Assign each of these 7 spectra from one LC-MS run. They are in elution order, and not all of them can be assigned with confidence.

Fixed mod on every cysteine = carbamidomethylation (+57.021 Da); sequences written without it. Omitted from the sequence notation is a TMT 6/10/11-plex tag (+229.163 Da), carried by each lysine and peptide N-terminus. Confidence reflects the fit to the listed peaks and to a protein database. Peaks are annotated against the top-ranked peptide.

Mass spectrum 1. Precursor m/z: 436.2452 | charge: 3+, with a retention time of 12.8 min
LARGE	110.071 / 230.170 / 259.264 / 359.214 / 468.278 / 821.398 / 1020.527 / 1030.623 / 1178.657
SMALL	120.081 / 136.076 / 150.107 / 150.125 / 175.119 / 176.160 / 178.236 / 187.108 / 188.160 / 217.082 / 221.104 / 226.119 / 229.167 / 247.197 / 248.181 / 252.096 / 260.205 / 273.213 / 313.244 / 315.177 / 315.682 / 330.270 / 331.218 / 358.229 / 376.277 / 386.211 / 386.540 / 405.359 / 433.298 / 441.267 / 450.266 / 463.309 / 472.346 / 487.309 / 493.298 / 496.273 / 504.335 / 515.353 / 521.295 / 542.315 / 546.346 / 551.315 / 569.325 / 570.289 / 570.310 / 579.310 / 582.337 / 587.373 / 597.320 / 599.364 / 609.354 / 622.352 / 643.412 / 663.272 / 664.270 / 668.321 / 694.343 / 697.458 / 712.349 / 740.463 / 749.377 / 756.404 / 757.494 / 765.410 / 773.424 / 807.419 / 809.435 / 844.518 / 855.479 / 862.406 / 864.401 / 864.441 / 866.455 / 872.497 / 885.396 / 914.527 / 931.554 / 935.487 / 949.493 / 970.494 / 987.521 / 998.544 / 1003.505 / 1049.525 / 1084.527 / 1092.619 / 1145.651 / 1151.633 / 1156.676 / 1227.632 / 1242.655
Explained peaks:
376.277  y1
433.298  y2
949.493  y6
358.229  b1
521.295  b2
493.298  a2
110.071  imm. H
136.076  imm. Y
230.170  whole tag
Top candidate: QYHSEGK
Assignment confidence: 0.80
Precursor neutral mass: 1305.714 Da

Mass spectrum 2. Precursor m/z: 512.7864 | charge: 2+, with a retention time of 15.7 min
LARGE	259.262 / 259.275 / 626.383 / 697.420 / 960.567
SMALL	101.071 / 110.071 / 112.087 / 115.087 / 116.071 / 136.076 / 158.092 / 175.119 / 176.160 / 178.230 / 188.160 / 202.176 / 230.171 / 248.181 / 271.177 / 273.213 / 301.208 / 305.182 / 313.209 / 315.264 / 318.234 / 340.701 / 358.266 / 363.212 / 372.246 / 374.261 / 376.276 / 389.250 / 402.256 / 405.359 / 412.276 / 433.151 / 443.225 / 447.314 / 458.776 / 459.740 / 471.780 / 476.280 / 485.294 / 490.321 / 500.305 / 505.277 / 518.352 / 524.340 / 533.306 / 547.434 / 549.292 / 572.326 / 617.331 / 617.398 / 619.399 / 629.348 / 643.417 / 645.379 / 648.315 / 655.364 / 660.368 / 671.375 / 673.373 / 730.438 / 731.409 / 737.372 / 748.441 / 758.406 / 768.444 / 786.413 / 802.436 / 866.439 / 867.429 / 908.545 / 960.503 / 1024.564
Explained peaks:
175.119  y1
389.250  y3
476.280  y4
301.208  b1
402.256  b2
549.292  b3
737.372  b5
158.092  y1-NH3
271.177  y2-NH3
660.368  y6-CH4SO
485.294  b3-CH4SO
572.326  b4-CH4SO
673.373  b5-CH4SO
273.213  a1
374.261  a2
1024.564  p
112.087  imm. R-NH3
230.171  whole tag
Top candidate: ATM[Oxidation]STLR
Assignment confidence: 0.90
Mods: oxidation on M3 | Precursor neutral mass: 1023.558 Da

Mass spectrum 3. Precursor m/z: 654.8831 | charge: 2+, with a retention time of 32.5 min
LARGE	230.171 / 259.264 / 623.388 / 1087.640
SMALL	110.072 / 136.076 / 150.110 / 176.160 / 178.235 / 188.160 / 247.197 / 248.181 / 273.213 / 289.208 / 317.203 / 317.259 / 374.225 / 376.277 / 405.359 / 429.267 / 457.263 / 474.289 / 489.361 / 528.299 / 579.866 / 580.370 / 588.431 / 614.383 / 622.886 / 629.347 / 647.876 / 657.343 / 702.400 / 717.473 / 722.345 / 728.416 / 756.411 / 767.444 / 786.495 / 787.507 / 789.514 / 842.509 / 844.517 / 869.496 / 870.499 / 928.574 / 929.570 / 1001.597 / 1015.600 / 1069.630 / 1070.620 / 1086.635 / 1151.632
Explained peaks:
376.277  y1
489.361  y2
588.431  y3
717.473  y4
317.203  b1
374.225  b2
928.574  y7-CH4SO
457.263  b3-CH4SO
528.299  b4-CH4SO
657.343  b5-CH4SO
756.411  b6-CH4SO
869.496  b7-CH4SO
289.208  a1
622.886  p-CH4SO++
230.171  whole tag
Top candidate: SGM[Oxidation]AEVIK
Assignment confidence: 0.90
Mods: oxidation on M3 | Precursor neutral mass: 1307.752 Da

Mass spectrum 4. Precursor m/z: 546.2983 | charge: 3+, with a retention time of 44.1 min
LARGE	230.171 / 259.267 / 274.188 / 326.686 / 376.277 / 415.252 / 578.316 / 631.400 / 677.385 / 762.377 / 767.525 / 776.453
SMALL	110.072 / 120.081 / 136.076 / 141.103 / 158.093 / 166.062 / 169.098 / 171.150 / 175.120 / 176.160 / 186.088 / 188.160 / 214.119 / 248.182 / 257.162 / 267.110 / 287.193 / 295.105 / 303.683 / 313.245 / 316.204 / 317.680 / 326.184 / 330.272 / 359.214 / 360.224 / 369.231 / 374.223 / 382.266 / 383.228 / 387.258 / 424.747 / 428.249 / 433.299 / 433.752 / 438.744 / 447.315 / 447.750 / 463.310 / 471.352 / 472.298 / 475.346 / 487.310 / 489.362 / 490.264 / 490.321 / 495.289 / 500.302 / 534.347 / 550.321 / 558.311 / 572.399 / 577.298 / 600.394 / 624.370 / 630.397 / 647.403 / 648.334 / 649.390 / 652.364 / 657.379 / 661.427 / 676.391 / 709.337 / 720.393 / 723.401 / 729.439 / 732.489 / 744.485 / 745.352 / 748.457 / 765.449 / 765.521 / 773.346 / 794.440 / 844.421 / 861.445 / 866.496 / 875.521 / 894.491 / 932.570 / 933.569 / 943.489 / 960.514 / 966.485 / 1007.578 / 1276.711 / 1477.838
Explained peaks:
175.120  y1
274.188  y2
490.264  y4
577.298  y5
648.334  y6
762.377  y7
861.445  y8
960.514  y9
287.193  b1
415.252  b2
578.316  b3
677.385  b4
776.453  b5
875.521  b6
158.093  y1-NH3
257.162  y2-NH3
745.352  y7-NH3
844.421  y8-NH3
943.489  y9-NH3
387.258  a2
550.321  a3
649.390  a4
748.457  a5
136.076  imm. Y
230.171  whole tag
Top candidate: GQYVVVNASTDVR
Assignment confidence: 0.99
Mods: only the fixed ones | Precursor neutral mass: 1635.873 Da

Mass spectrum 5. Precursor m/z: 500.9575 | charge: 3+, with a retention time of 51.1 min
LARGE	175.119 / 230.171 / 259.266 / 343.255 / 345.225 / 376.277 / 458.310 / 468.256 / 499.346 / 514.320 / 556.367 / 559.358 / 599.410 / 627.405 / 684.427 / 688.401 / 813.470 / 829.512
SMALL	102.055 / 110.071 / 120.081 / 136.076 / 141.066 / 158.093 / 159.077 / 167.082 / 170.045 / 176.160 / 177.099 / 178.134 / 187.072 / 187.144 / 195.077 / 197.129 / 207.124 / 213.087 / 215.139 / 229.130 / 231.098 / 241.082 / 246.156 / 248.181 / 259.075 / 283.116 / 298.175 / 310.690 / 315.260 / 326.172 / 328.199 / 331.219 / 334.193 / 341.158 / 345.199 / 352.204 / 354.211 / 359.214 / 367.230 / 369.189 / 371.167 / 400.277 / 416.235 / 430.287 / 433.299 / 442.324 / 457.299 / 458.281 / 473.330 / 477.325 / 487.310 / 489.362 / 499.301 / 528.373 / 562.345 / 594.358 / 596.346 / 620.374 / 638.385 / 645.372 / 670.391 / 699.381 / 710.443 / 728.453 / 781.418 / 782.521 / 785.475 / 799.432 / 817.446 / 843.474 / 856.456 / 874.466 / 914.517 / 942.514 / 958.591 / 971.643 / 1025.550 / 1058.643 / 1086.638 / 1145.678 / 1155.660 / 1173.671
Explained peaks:
175.119  y1
246.156  y2
345.225  y3
458.310  y4
559.358  y5
688.401  y6
817.446  y7
874.466  y8
343.255  b1
442.324  b2
499.346  b3
556.367  b4
627.405  b5
684.427  b6
813.470  b7
942.514  b8
158.093  y1-NH3
229.130  y2-NH3
328.199  y3-NH3
670.391  y6-H2O
799.432  y7-H2O
856.456  y8-H2O
1025.550  b9-H2O
315.260  a1
528.373  a4
599.410  a5
785.475  a7
914.517  a8
159.077  int(GE-CO)
187.072  int(GE)
187.144  int(TI-CO)
197.129  int(TI-H2O)
213.087  int(ET-H2O)
215.139  int(TI)
231.098  int(ET)
102.055  imm. E
230.171  whole tag
Top candidate: LVGGAGEETIVAR
Assignment confidence: 0.99
Mods: only the fixed ones | Precursor neutral mass: 1499.851 Da

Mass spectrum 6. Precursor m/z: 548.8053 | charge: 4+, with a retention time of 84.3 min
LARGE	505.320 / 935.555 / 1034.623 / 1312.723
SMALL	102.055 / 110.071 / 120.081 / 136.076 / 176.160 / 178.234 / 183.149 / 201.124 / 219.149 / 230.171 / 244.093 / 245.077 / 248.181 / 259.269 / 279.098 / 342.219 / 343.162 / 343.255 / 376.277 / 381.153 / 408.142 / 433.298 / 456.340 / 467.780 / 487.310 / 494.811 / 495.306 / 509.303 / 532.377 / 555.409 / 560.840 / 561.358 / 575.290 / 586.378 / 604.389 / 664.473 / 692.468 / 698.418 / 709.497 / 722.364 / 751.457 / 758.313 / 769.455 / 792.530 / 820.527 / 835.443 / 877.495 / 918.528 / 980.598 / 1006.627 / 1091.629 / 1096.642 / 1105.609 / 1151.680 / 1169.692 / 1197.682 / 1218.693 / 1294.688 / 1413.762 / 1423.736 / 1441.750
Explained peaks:
376.277  y1
505.320  y2
604.389  y3
751.457  y4
343.255  b1
456.340  b2
555.409  b3
692.468  b4
820.527  b5
935.555  b6
1034.623  b7
1197.682  b8
1312.723  b9
1441.750  b10
487.310  y2-H2O
586.378  y3-H2O
918.528  b6-NH3
509.303  b7-NH3++
1423.736  b10-H2O
835.443  b12-H2O++
664.473  a4
792.530  a5
1006.627  a7
1169.692  a8
1413.762  a10
244.093  int(QD)
245.077  int(DE)
279.098  int(YD)
343.162  int(QDV)
381.153  int(HQD)
408.142  int(YDE)
102.055  imm. E
110.071  imm. H
120.081  imm. F
136.076  imm. Y
230.171  whole tag
Top candidate: IIVHQDVYDEFVEK
Assignment confidence: 0.99
Mods: only the fixed ones | Precursor neutral mass: 2191.192 Da
Looks chimeric with: TDEFLHIIDTEDKR, charge 4, m/z 548.30; its peaks: y2 532.377, b3 575.290, y5 877.495, y7 1105.609, y8 1218.693

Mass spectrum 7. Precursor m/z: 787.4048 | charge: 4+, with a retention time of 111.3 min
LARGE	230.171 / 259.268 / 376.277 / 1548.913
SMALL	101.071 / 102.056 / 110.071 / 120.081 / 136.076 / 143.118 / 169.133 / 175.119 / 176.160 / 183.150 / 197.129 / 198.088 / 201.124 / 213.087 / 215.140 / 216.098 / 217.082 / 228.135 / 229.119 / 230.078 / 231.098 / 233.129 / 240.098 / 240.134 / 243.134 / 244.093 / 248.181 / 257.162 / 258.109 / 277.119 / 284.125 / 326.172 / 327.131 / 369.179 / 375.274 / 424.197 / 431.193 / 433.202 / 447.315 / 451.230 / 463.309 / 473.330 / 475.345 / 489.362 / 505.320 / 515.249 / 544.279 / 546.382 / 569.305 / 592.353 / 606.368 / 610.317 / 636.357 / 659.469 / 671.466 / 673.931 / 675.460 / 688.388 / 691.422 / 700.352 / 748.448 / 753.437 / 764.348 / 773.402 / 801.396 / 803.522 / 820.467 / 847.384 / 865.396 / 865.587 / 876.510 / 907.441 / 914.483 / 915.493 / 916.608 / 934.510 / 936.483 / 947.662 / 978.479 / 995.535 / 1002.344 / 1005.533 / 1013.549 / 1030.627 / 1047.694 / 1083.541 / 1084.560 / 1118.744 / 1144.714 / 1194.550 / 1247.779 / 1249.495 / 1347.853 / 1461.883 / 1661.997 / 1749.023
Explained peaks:
376.277  y1
463.309  y2
592.353  y3
691.422  y4
820.467  y5
934.510  y6
764.348  b5
865.396  b6
978.479  b7
1194.550  b9
700.352  b5-CH4SO
801.396  b6-CH4SO
847.384  b6-H2O
914.483  b7-CH4SO
101.071  imm. Q
102.056  imm. E
136.076  imm. Y
230.171  whole tag
Top candidate: GM[Oxidation]SQDTITDLATEIGSYLANEVESK
Assignment confidence: 0.90
Mods: oxidation on M2 | Precursor neutral mass: 3145.590 Da

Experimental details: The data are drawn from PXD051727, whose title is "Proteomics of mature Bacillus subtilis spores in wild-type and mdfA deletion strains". organism=Bacillus subtilis PY79. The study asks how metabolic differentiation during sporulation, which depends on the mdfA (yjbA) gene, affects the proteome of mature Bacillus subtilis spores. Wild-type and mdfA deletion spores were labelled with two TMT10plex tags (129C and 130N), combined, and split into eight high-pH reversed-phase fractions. Recorded for this sample: strain: PY79; material: mature spores; extract: high pH reversed-phase peptide fraction; fraction: 3. Peptides were produced with trypsin as the protease. Spectra from Orbitrap Fusion.